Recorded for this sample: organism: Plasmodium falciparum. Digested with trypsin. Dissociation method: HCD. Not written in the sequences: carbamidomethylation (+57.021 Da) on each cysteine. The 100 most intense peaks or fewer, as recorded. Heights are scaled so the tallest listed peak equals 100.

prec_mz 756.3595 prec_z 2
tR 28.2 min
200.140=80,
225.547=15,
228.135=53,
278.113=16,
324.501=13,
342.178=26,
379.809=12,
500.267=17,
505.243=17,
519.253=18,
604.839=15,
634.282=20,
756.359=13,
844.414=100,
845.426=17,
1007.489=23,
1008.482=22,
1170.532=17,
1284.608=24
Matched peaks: a2 = 200.140 | b2 = 228.135 | internal-NY = 278.113 | b3 = 342.178 | b4 = 505.243 | y5 = 519.253 | y6 = 634.282 | precursor^2 = 756.359 | y8 = 844.414 | y9 = 1007.489 | y10 = 1170.532 | y11 = 1284.608
What it could be:
- NLNYYPLDNSGNK (99%)
Formula: C66H98N18O23; Precursor mass error: -0.5 ppm; Matched intensity: 79%; Bonds covered: 6 of 12; Neutral mass: 1510.704 Da